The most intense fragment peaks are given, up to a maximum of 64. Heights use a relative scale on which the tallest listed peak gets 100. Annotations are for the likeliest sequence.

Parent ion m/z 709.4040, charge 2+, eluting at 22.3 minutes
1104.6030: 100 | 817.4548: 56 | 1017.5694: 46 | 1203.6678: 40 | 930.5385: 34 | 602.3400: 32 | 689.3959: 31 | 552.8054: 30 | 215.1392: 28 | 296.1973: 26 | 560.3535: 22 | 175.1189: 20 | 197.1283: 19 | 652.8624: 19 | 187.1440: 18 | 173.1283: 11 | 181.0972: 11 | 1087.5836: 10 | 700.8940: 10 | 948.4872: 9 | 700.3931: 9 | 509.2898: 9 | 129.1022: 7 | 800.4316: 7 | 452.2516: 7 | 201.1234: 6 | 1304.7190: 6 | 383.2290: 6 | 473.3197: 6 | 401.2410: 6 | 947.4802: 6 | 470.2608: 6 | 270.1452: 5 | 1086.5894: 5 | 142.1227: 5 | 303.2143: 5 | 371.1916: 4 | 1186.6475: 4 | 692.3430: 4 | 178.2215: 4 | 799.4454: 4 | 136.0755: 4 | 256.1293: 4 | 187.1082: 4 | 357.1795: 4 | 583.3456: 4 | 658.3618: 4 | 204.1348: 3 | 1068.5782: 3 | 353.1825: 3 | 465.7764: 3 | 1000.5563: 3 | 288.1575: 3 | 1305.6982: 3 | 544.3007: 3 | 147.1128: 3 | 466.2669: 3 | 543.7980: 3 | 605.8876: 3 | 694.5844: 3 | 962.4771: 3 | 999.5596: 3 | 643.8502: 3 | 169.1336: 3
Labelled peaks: 173.13 -> int. LS-CO, 175.12 -> y1, 201.12 -> int. LS, 270.15 -> int. LSS-H2O, 288.16 -> int. LSS, 296.20 -> b3-H2O, 383.23 -> b4-H2O, 401.24 -> b4, 509.29 -> y9++, 543.80 -> y10-H2O++, 544.30 -> y10-H2O++ iso1, 552.81 -> y10++, 652.86 -> y12++, 700.39 -> precursor-H2O++, 700.89 -> precursor-NH3++, 999.56 -> y9-H2O, 1000.56 -> y9-H2O iso1, 1017.57 -> y9, 1086.59 -> y10-H2O, 1087.58 -> y10-NH3, 1104.60 -> y10, 1304.72 -> y12
What it could be:
#1 LLSSGLRLC[+71.0371]ASAR (very low, 30%)
#2 LTPSAIFDRNRK (very low, 20%)
#3 LSLSGLRLC[+71.0371]ASAR (very low, 5%)
Neutral mass: 1416.793 Da

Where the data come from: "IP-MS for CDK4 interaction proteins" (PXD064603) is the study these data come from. Organism of origin: Homo sapiens. Sample details: strain: HEK-293T; material: cells; genotype: Flag-CDK4 overexpression; treatment: anti-Flag immunoprecipitation; time: 48 h after transfection; extract: Flag M2-agarose pull-down, SDS-PAGE. The digestion used trypsin. Precursors were fragmented using HCD; instrument: Orbitrap Fusion Lumos.